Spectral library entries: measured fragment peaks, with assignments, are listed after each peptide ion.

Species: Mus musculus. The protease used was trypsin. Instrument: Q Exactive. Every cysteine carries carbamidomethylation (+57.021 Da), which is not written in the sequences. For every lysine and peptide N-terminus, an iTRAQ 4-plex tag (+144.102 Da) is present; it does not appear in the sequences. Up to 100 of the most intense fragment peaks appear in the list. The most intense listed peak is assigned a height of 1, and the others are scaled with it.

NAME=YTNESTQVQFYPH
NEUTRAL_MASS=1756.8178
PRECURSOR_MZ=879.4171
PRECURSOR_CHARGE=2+
m/z	intensidad	asignación
101.0710	0.07	Q immonium
110.0710	0.27	H immonium
120.0810	0.16	F immonium
136.0760	0.21	Y immonium
138.0550	0.05
145.1080	0.22	cleaved tag
145.1140	0.04
155.0810	0.05
156.0770	1.00	y1
166.0610	0.04
175.1190	0.09
183.1130	0.03
188.1510	0.03
191.1290	0.02
207.1240	0.06
211.1070	0.02
212.1030	0.05	internal-TQ-18
216.0970	0.03	internal-TN
228.1340	0.09	internal-QV
230.1140	0.06	internal-TQ
231.1130	0.05
232.1420	0.08
235.1190	0.90	y2-18
244.0920	0.03	internal-NE
244.1780	0.03
248.1400	0.03	internal-QF-28
253.1290	0.76	y2
259.1520	0.04
260.1280	0.03
268.1660	0.03
276.1340	0.04	internal-QF
280.1780	0.05	a1
291.2150	0.21
307.1700	0.03
308.1730	0.13	b1
319.1720	0.09
326.6580	0.03
336.2000	0.08
338.1830	0.03
345.1410	0.04	internal-TNE
361.1660	0.04
362.2510	0.03
370.1750	0.03
401.2280	0.06
402.6860	0.07
404.2080	0.04
404.3010	0.03
409.2210	0.09	b2
411.2000	0.06
411.6910	0.06
416.1940	0.03	y3
417.2220	0.04
419.2370	0.18
429.2210	0.14
433.2450	0.08
447.2320	0.44
466.7140	0.05
471.2710	0.03
479.2380	0.03
489.2790	0.03
495.2720	0.03	a3
505.2500	0.04	b3-18
508.2530	0.03
515.2970	0.03
523.2630	0.18	b3
524.2460	0.03
525.2560	0.02
560.2320	0.03
601.3060	0.22
615.3940	0.08
624.3120	0.11	a4
634.2920	0.03	b4-18
652.3060	0.46	b4
686.3960	0.08
702.4270	0.02
704.3000	0.03
711.3470	0.03	a5
714.3890	0.08
721.3270	0.14	b5-18
739.3390	0.20	b5
778.3490	0.03
804.3600	0.11
822.3760	0.22	b6-18
839.4020	0.06
840.3850	0.13	b6
857.4110	0.15
861.4560	0.02
862.4410	0.03
924.4210	0.05
932.4230	0.03
940.4500	0.05	a7
950.4340	0.19	b7-18
955.4530	0.03
968.4440	0.35	b7
1049.5031	0.03	b8-18
1050.4900	0.03	b8-17
1067.5150	0.14	b8
1084.5460	0.04
1177.5649	0.04	b9-18
1195.5690	0.06	b9
How sure: 0.99

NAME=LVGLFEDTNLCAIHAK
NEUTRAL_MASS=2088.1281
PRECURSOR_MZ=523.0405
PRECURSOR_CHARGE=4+
m/z	intensidad	asignación
102.0550	0.16	E immonium
104.0530	0.11
110.0720	0.09	H immonium
120.0810	1.00	F immonium
133.0430	0.05	C(cam) immonium
136.0760	0.12
145.1080	0.14	cleaved tag
159.0910	0.05
166.0860	0.21
171.0760	0.03
175.1190	0.09
178.2110	0.06
181.0600	0.03
183.1130	0.04
189.0870	0.05	internal-DT-28
199.0710	0.06	internal-DT-18
200.1390	0.05	internal-NL-28
204.0800	0.03	internal-CA-28
216.0970	0.09	internal-TN
217.0820	0.07	internal-DT
227.0660	0.04	internal-ED-18
228.0520	0.14
228.1340	0.03	internal-NL
230.1990	0.04	a1
232.0750	0.06	internal-CA
235.1080	0.03
245.0760	0.06	internal-ED
246.1570	0.04
249.1230	0.06	internal-FE-28
250.1590	0.17	y3^2
251.1510	0.03	internal-IH
253.1190	0.13
258.1920	0.11	b1
272.1710	0.10
274.1220	0.03	internal-LC
277.1180	0.08	internal-FE
283.0470	0.03
291.2150	0.84	y1
306.7000	0.05	y4^2
313.1140	0.04
318.1440	0.05
322.1870	0.05	internal-AIH
341.1360	0.04
342.2180	0.08	y5^2
345.1590	0.09	internal-LCA
357.2630	0.05	b2
359.2400	0.04
362.2520	0.45	y2
370.0860	0.06
375.1990	0.04
390.2820	0.09
392.1460	0.04	internal-FED
398.0800	0.33
404.2980	0.57
413.2290	0.04
413.7220	0.07	y6-17^2
414.2830	0.70	b3
422.2350	0.18	y6^2
444.2090	0.04	internal-DTNL
459.2340	0.04
470.1780	0.06
478.7770	0.10	y7^2
483.7690	0.04
488.2840	0.07
499.3110	0.48	y3
499.3730	0.32	a4
503.3670	0.03
517.3830	0.33
527.2950	0.08
527.3680	0.62	b4
529.1210	0.06
535.7990	0.08	y8^2
545.3050	0.30
555.2400	0.03
573.3000	0.03
574.4050	0.05
586.3220	0.09	y9^2
589.2370	0.03
591.2390	0.04
612.3960	0.15	y4
634.8310	0.04	y10-18^2
643.8360	0.06	y10^2
644.3360	0.09
646.4420	0.08	a5
648.4250	0.06
664.3780	0.11
674.4370	0.19	b5
683.4320	0.20	y5
692.3760	0.13
749.3980	0.04
761.4160	0.12
775.4070	0.12
802.3730	0.10
803.4770	0.06	b6
815.3980	0.03
843.4640	0.22	y6
846.4320	0.03
918.5060	0.06	b7
931.5220	0.06
956.5490	0.05	y7
How sure: 0.99

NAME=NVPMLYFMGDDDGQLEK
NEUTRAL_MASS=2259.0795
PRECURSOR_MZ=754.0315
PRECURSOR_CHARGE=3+
m/z	intensidad	asignación
101.0710	0.05	Q immonium
104.0530	0.09	M immonium
110.0710	0.14
120.0810	0.62	F immonium
133.0430	0.05
136.0760	0.64	Y immonium
145.1090	0.31	cleaved tag
159.0770	0.05
159.0920	0.12
163.1180	0.05
169.0970	0.06
175.1190	0.09
183.1130	0.05
183.1490	0.21
197.1290	0.05
201.1230	0.07
207.1380	0.08
211.1440	0.17
212.1030	0.08
228.0980	0.08
228.1830	0.08
251.1210	0.05
252.1350	0.06
259.1520	0.12	b1
273.1680	0.08
274.1530	0.05
278.1750	0.23
279.1510	0.06
283.1430	0.05
291.2150	1.00	y1
308.1730	0.08
330.1450	0.07
330.2250	0.06	a2
342.1830	0.05	internal-PML
349.2140	0.15
358.2210	0.33	b2
362.2520	0.19
363.1980	0.06
374.1570	0.06
388.2680	0.11
391.7070	0.11
402.2460	0.23	y2-18
404.2990	0.08
404.7150	0.14
410.2270	0.15
420.2570	0.45	y2
439.2550	0.19
440.2290	0.06
444.2570	0.06
445.2890	0.06
446.2940	0.07
455.2750	0.05	b3
462.2460	0.07
518.7880	0.08
519.3260	0.21
520.2770	0.08
529.3010	0.09
529.3460	0.07
533.2510	0.08
533.3430	0.22	y3
534.3010	0.08
557.2950	0.36
570.2670	0.16
586.3150	0.39	b4
605.3790	0.06
630.3610	0.07
632.8450	0.13
639.2890	0.07
648.3700	0.19
651.3130	0.06
657.3010	0.14
662.2930	0.07
671.4040	0.10	a5
699.3990	0.43	b5
715.3860	0.16
718.4230	0.16	y5
725.3850	0.08
761.4540	0.16
765.4060	0.09
782.4060	0.09
808.4220	0.19
826.4350	0.07
828.4710	0.06
832.4930	0.13
833.4360	0.08
834.4670	0.07	a6
862.4660	0.21	b6
875.4070	0.05
876.4090	0.05
948.4730	0.06	y7
951.5070	0.06
976.4170	0.30
977.4200	0.37
995.5550	0.05
1009.5330	0.07	b7
1090.5040	0.06
1110.5820	0.06
1120.5229	0.12	y9
1135.6281	0.05
1363.7390	0.06
How sure: 0.99

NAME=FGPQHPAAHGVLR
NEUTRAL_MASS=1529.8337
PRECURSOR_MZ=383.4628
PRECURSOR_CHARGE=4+
m/z	intensidad	asignación
101.0710	0.02	Q immonium
101.0880	0.02
110.0710	1.00	H immonium
120.0810	0.09	F immonium
129.1020	0.04
136.0760	0.05
141.1020	0.10	internal-PA-28
145.1080	0.16	cleaved tag
151.1090	0.02
156.1130	0.04
158.0920	0.07	y1-17
163.1190	0.13
169.0970	0.12	internal-PA
169.1330	0.02
173.1280	0.04
175.1190	0.25	y1
181.1080	0.05	internal-AH-28
186.6450	0.04
192.0770	0.02
195.0880	0.04	internal-HG
195.1590	0.09
198.1070	0.02
200.1510	0.02
200.6430	0.02
209.1030	0.07	internal-AH
209.1560	0.04
221.1030	0.03
226.1190	0.03	internal-PQ
228.1830	0.04
230.6770	0.03
232.1410	0.02
235.1190	0.04	internal-HP
240.1340	0.04	internal-PAA
243.1880	0.05
244.6750	0.02
246.1930	0.04
249.0980	0.03
257.1840	0.02
259.1880	0.03
264.1830	0.02	a1
266.1250	0.03	internal-QH
271.1760	0.07	y2-17
273.1850	0.09
276.1450	0.02
280.1400	0.02	internal-AAH
280.1780	0.03
282.1680	0.02
288.1460	0.03
288.2030	0.08	y2
291.1800	0.14	y5^2
291.2150	0.46
292.1780	0.07	b1
293.7110	0.02
294.1560	0.03	internal-HGV
299.7290	0.02
301.1960	0.03
309.1790	0.02
315.7300	0.09
326.6970	0.03	y6^2
329.7280	0.02
333.6770	0.02
337.1620	0.02	internal-AAHG
345.2250	0.03
348.2350	0.02
349.1990	0.11	b2
352.2060	0.02
356.1880	0.06	b5^2
362.2180	0.03	y7^2
365.1930	0.02	internal-AHGV
387.2710	0.04	y3
388.2690	0.03
390.2830	0.04
400.2780	0.02
402.2460	0.05
404.2980	0.12
407.2400	0.02	internal-HGVL
420.2570	0.04
427.2690	0.02	y4-17
429.2540	0.02
434.2140	0.02	internal-QHPA
436.2320	0.02
440.2320	0.03	b7^2
444.2930	0.33	y4
463.2790	0.10
485.3680	0.03
491.3310	0.08
502.8390	0.03
513.3620	0.03
521.3050	0.04
545.3650	0.02
546.3160	0.09	a4
559.3020	0.02
574.3110	0.20	b4
581.3520	0.10	y5
604.4140	0.04
652.3890	0.11	y6
683.3740	0.03	a5
711.3700	0.05	b5
723.4260	0.12	y7
820.4780	0.05	y8
How sure: 0.90

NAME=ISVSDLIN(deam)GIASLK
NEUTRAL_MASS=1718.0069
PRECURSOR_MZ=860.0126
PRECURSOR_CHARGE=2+
m/z	intensidad	asignación
100.1360	0.04
101.8860	0.04
102.0550	0.04
103.6560	0.03
106.0440	0.04
109.9570	0.04
110.0710	0.09
119.5590	0.04
120.0810	0.21
136.0750	0.19
145.1090	0.57	cleaved tag
159.0910	0.17
175.1190	0.28
183.1130	0.06	internal-SL-18
191.5350	0.05
199.0710	0.05
201.1240	0.09	internal-SL
228.1820	0.07
230.1980	0.21	a1
232.1400	0.05
234.5540	0.06
244.1500	0.07
258.1930	0.30	b1
268.0440	0.09
272.1710	0.17
286.1390	0.07	internal-IN(deam)G
286.3350	0.06
291.2140	0.76	y1
299.1030	0.06
327.2130	0.09	b2-18
345.2250	0.27	b2
346.1870	0.07
357.1760	0.07	internal-N(deam)GIA
373.4520	0.07
385.1680	0.06
404.2980	0.38	y2
415.1130	0.26
416.2970	0.13	a3
426.2830	0.18	b3-18
437.0950	0.11
444.2940	0.19	b3
451.0210	0.18
469.0330	0.20
485.3200	0.09
491.3310	0.46	y3
497.2950	0.07
502.2480	0.08
513.3160	0.11	b4-18
531.3260	0.09	b4
531.4990	0.06
562.3690	0.28	y4
628.3430	0.15	b5-18
646.3530	1.00	b5
704.3570	0.14
721.1420	0.10
732.4750	0.48	y6
751.3600	0.19
759.4340	0.29	b6
761.3720	0.12
847.5000	0.46	y7
872.5210	0.12	b7
882.3990	0.10
960.5910	0.07	y8
1073.6790	0.08	y9
1106.5291	0.12
1139.5360	0.07
1163.6230	0.07
1331.8450	0.08
1453.3250	0.07
1463.7010	0.10
How sure: 0.99